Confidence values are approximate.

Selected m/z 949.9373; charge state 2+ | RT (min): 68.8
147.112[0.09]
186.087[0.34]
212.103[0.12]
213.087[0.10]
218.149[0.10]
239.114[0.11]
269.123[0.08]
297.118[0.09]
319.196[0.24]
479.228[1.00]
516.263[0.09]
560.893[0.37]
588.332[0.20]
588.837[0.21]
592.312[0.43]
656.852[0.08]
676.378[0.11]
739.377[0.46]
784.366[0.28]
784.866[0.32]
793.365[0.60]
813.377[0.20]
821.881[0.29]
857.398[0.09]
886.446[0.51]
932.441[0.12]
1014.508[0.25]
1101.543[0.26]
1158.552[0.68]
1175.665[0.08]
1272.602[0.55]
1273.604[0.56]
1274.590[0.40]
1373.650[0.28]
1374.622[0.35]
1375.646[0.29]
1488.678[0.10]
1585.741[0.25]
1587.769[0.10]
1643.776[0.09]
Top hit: ANAGPN(deam)TNGSQFFIC(cam)TAK, probability 0.85; or ANAGPNTN(deam)GSQFFIC(cam)TAK, probability 0.15
These differ only in where the modification sits.
Mods: deamidation on N6 and carbamidomethylation on C15
Monoisotopic mass: 1897.8629 Da
Share of listed intensity explained: 73%
Backbone bonds with an ion: 16 of 17
Residues the ladder does not order: A1-N2
Annotation under the best match: 479.228: y(4); 1158.552: y(10); 793.365: y(14)++; 1273.604: y(11) 13C; 1272.602: y(11); 886.446: y(7); 739.377: y(6); 592.312: y(5); 186.087: b(2); 784.866: y(14)-H2O++ 13C; 821.881: y(15)++; 784.366: y(14)-H2O++; 1373.650: y(12); 1101.543: y(9); 1014.508: y(8); 1585.741: y(14); 319.196: y(3); 239.114: b(3)-H2O; 1488.678: y(13); 218.149: y(2); 213.087: PN(deam) internal; 147.112: y(1); 297.118: b(4)-NH3; 857.398: y(16)++

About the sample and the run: The sample derives from Homo sapiens. Frag. method: HCD.